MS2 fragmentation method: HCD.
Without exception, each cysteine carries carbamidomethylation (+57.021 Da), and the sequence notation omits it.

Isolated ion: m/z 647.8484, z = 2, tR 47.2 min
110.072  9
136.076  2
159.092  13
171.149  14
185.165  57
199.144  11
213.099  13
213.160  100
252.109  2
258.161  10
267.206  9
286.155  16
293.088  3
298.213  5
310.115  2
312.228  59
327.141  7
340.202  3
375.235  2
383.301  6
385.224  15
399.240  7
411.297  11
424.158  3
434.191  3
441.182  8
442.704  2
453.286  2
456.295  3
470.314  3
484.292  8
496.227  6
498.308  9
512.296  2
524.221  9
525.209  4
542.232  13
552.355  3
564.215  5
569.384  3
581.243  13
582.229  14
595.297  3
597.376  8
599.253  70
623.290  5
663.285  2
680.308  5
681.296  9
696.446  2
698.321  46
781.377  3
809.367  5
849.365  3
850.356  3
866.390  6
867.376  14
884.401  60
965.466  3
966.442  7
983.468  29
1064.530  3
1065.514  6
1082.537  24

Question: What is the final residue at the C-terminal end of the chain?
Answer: Glycine (G).

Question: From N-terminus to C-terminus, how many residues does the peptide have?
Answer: The peptide is 12 residues long.

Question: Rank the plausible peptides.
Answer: IVVVWVGTNNHG
Probability correct: 99%
Close rivals: none

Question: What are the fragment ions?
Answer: y2 213.099, y3 327.141, y4 441.182, y5 542.232, y6 599.253, y7 698.321, y8 884.401, y8²⁺ 442.704, y9 983.468, y10 1082.537, b2 213.160, b3 312.228, b4 411.297, b5 597.376, b6 696.446, y3-NH3 310.115, y4-NH3 424.158, y5-H2O 524.221, y5-NH3 525.209, y6-H2O 581.243, y6-NH3 582.229, y7-H2O 680.308, y7-NH3 681.296, y8-H2O 866.390, y8-NH3 867.376, y8-NH3²⁺ 434.191, y9-H2O 965.466, y9-NH3 966.442, y10-H2O 1064.530, y10-NH3 1065.514, a2 185.165, a4 383.301, a5 569.384, internal-VV-CO 171.149, internal-VV 199.144, internal-NH 252.109, internal-VW-CO 258.161, internal-VW 286.155, internal-VVV 298.213, internal-VVW 385.224, internal-VVVW 484.292, imm H 110.072, imm W 159.092

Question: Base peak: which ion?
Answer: m/z 213.160 is labelled b2, which refers to the first 2 residues (IV), charge 1+.

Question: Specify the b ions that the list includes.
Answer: b2, b3, b4, b5 and b6.

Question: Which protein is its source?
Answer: Platelet-activating factor acetylhydrolase IB subunit alpha1 (PAFAH1B3, Q15102), residues 96 to 107.